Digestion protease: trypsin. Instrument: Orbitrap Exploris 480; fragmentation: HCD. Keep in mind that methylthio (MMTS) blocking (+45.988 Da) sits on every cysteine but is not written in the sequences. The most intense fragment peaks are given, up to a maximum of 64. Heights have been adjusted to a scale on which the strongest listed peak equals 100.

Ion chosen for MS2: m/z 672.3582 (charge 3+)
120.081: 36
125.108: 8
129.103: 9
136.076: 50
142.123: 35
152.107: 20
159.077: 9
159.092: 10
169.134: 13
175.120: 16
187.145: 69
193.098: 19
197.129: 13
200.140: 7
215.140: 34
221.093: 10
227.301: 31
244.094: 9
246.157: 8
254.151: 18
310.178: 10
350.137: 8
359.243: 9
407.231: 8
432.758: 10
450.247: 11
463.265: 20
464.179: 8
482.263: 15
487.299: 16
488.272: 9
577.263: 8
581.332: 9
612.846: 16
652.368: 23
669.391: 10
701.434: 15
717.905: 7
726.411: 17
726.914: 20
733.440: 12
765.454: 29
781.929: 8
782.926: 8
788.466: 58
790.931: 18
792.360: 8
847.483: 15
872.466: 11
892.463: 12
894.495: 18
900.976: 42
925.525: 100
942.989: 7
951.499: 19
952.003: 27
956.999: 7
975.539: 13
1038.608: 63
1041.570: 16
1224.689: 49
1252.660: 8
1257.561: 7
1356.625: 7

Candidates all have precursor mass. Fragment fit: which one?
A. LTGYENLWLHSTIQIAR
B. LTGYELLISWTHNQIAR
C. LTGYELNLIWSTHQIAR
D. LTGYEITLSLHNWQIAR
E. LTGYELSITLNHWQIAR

Candidate A. Matched b and y fragment ions: 18 for A, 10 for B, 12 for C, 10 for D and 10 for E.

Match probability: 90%
Ions assigned:
- imm(Y), 136.076
- internal TG, 159.077
- imm(W), 159.092
- y1, 175.120
- a2, 187.145
- internal GY-28, 193.098
- b2-18, 197.129
- b2, 215.140
- internal GY, 221.093
- internal EN, 244.094
- y2, 246.157
- b3-18, 254.151
- internal GYE, 350.137
- y3, 359.243
- y8^2, 463.265
- internal GYEN, 464.179
- y4, 487.299
- y10^2, 612.846
- y11^2, 669.391
- y6, 701.434
- y12-17^2, 717.905
- y12^2, 726.411
- y12^2+i, 726.914
- y13-18^2, 781.929
- y7, 788.466
- y13^2, 790.931
- y14^2, 872.466
- y15-17^2, 892.463
- y15^2, 900.976
- y8, 925.525
- y16-17^2, 942.989
- y16^2, 951.499
- y16^2+i, 952.003
- y9, 1038.608
- y10, 1224.689